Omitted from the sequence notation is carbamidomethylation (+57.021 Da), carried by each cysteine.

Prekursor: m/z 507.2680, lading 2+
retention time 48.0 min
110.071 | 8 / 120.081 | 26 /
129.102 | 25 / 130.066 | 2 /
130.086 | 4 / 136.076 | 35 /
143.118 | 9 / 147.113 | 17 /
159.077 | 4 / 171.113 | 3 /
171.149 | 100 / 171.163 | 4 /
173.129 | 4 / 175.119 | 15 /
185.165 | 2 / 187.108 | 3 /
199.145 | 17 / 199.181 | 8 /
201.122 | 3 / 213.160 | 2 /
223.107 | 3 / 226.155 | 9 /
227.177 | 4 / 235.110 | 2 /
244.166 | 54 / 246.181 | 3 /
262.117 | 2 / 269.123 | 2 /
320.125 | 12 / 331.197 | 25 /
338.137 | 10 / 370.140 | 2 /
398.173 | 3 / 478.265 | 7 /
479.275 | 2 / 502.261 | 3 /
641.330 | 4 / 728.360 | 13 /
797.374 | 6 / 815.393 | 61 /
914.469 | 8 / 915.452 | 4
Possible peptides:
#1 VVSSYFSPK, 99%
Formula: C48H72N10O14 | Calculated mass: 1012.5229 Da | Matched intensity: 83% | Cleavages seen: 8 of 8 | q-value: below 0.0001 | From protein: Indole-3-acetic acid-amido synthetase GH3.6 (GH3-17, A0A3Q7HC23) | Location: 584-592 | Taxon: Solanum lycopersicum | Residues whose order the peaks leave open: none
Annotated peaks:
y1	147.113
y2	244.166
y3	331.197
y4	478.265
y5	641.330
y6	728.360
y7	815.393
y8	914.469
b2	199.145
y1-H2O	129.102
y1-NH3	130.086
y2-H2O	226.155
y7-H2O	797.374
a2	171.149
int(VS)	187.108
int(FS)	235.110
int(SSY-H2O)	320.125
int(SSY)	338.137
int(SYF)	398.173
imm(F)	120.081
imm(Y)	136.076

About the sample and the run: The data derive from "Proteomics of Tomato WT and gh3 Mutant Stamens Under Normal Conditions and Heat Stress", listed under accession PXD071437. The sample comes from Solanum lycopersicum. Experimental condition: strain: Micro-Tom; material: stamens from 10 mm floral buds. The protease used was trypsin. Acquisition instrument: Q Exactive.